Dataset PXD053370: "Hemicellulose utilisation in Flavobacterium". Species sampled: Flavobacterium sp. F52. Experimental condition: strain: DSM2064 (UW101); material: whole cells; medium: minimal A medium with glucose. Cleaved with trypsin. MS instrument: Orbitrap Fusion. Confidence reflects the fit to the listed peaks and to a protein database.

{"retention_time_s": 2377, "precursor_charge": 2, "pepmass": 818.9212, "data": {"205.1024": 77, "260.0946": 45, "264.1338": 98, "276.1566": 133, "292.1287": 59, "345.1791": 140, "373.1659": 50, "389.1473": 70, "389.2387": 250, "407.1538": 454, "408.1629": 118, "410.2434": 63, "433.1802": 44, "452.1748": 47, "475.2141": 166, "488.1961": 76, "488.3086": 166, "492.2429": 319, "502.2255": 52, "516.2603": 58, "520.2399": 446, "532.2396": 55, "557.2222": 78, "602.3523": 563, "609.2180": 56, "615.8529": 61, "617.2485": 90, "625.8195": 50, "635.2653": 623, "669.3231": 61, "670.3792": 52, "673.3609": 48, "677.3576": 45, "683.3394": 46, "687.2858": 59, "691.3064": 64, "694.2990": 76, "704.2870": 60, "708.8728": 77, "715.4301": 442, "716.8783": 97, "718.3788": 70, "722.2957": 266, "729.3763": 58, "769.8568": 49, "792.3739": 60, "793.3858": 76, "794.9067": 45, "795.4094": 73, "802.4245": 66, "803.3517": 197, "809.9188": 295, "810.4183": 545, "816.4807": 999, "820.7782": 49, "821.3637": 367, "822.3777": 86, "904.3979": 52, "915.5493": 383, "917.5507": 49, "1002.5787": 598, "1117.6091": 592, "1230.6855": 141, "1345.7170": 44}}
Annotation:
| m/z | ion |
|---|---|
| 276.1566 | y2 |
| 389.2387 | y3 |
| 488.3086 | y4 |
| 602.3523 | y5 |
| 715.4301 | y6 |
| 816.4807 | y7 |
| 915.5493 | y8 |
| 1002.5787 | y9 |
| 1117.6091 | y10 |
| 1230.6855 | y11 |
| 615.8529 | y11^2 |
| 1345.7170 | y12 |
| 673.3609 | y12^2 |
| 716.8783 | y13^2 |
| 292.1287 | b3 |
| 407.1538 | b4 |
| 520.2399 | b5 |
| 635.2653 | b6 |
| 722.2957 | b7 |
| 821.3637 | b8 |
| 389.1473 | b4-H2O |
| 502.2255 | b5-H2O |
| 617.2485 | b6-H2O |
| 704.2870 | b7-H2O |
| 803.3517 | b8-H2O |
| 904.3979 | b9-H2O |
| 264.1338 | a3 |
| 492.2429 | a5 |
| 694.2990 | a7 |
| 809.9188 | parent-H2O^2 |
| 810.4183 | parent-NH3^2 |
Shortlist: {"FGSDLDSVTLNVIEK": "99%"}
Modifications: none
Chemical formula: C72H117N17O26
Calculated mass: 1635.8356 Da
Error: -4.7 ppm
Intensity explained: 80%
Bonds covered: 12 of 14
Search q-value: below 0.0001
Measured neutral mass: 1635.828 Da
Order not shown by the fragments: F1-G2, E14-K15